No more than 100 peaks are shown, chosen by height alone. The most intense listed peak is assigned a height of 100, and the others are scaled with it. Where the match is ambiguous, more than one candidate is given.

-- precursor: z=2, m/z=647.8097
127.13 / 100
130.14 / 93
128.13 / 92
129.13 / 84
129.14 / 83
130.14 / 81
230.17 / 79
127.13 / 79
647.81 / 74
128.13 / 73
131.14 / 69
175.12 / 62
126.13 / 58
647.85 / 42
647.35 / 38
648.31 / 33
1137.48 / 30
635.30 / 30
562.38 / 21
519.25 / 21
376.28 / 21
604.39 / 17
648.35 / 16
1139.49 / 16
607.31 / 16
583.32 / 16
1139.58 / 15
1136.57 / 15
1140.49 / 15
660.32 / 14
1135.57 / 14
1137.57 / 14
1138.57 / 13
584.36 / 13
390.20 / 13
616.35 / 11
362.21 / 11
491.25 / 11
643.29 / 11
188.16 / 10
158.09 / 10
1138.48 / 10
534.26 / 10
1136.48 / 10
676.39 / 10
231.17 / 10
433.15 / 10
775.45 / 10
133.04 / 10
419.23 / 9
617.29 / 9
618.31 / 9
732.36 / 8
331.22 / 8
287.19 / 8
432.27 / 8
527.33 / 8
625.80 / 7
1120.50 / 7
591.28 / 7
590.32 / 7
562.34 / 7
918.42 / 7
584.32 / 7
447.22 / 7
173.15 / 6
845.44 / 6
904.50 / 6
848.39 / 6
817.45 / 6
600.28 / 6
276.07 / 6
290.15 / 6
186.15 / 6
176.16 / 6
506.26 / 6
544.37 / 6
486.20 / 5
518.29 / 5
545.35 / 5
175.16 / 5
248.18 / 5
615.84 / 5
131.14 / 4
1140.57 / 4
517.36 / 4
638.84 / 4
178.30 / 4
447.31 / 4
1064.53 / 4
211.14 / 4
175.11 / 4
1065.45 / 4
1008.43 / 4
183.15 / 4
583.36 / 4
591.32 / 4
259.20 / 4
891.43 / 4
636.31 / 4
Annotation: 126.13 (reporter ion); 127.13 (reporter ion); 127.13 (reporter ion); 128.13 (reporter ion); 128.13 (reporter ion); 129.13 (reporter ion); 129.14 (reporter ion); 130.14 (reporter ion); 130.14 (reporter ion); 131.14 (reporter ion); 131.14 (reporter ion); 133.04 (Imm-C(cam)); 158.09 (y1-17); 175.12 (y1); 230.17 (intact tag); 231.17 (intact tag isotope); 259.20 (a1); 287.19 (b1); 290.15 (y2); 419.23 (a2); 433.15 (y3-17); 447.22 (b2); 486.20 (int(PLC[+57.0215]D)); 506.26 (a3); 534.26 (b3); 607.31 (a4); 617.29 (b4-18); 635.30 (b4); 636.31 (b4 isotope); 643.29 (y5-17); 647.81 (precursor(2+)); 648.31 (precursor(2+) isotope); 660.32 (y5); 732.36 (b5); 817.45 (a6); 845.44 (b6); 848.39 (y7); 1008.43 (y8); 1120.50 (b8)
Best hit: [+229.1629]-GC[+57.0215]STPLC[+57.0215]DR
ID confidence: 99%
Modified residues: a TMT 6/10/11-plex tag on the N-terminus, carbamidomethylation on C2 and carbamidomethylation on C7; Monoisotopic mass: 1293.6008 Da; Intensity explained: 67%; Bonds covered: 8 of 8; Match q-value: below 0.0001; Observed mass: 1293.605 Da; Residues whose order the peaks leave open: none

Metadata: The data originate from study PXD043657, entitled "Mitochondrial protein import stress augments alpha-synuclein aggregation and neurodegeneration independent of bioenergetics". The origin of the sample is Mus musculus. Experimental condition: material: spinal cord, Triton X-100 insoluble fraction; extract: 0.5% Triton X-100 insoluble fraction. Enzyme: trypsin. The spectra were recorded on Orbitrap Fusion Lumos.